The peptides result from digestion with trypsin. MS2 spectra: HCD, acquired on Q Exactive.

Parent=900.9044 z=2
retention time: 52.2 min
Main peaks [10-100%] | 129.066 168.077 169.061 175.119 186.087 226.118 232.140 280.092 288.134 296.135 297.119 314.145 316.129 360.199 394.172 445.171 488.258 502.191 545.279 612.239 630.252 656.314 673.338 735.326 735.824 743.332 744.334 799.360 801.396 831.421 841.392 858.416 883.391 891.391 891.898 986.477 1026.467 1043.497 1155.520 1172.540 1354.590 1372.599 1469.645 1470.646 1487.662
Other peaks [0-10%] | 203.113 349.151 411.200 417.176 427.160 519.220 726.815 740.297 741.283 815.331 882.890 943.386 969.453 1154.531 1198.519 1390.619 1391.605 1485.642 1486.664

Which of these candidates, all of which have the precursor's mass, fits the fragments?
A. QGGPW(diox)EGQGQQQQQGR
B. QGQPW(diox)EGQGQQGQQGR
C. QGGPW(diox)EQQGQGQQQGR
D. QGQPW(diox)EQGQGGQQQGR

Option B, QGQPW(diox)EGQGQQGQQGR. The b and y ion matches total 5 for A, 19 for B, 11 for C and 15 for D.

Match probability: 0.90
Marked peaks:
b2-H2O 168.077
b2-NH3 169.061
y1 175.119
b2 186.087
int. QP 226.118
y2 232.140
int. PW(diox)-CO 288.134
b3-H2O 296.135
b3-NH3 297.119
b3 314.145
int. PW(diox) 316.129
y3 360.199
b4-NH3 394.172
b4 411.200
int. PW(diox)E-H2O 427.160
int. PW(diox)E 445.171
y4 488.258
int. PW(diox)EG 502.191
y5 545.279
b5-NH3 612.239
int. PW(diox)EGQ 630.252
y6-NH3 656.314
y6 673.338
y13-H2O++ 735.326
y13-NH3++ 735.824
b6-H2O 740.297
b6-NH3 741.283
y13++ 744.334
y14-H2O++ 799.360
y7 801.396
b7 815.331
y8-NH3 841.392
y8 858.416
precursor-H2O++ 891.898
b8 943.386
y9-NH3 969.453
y9 986.477
y10-NH3 1026.467
y10 1043.497
y11-H2O 1154.531
y11-NH3 1155.520
y11 1172.540
y12-H2O 1372.599
y12 1390.619
y13-H2O 1469.645
y13-NH3 1470.646
y13 1487.662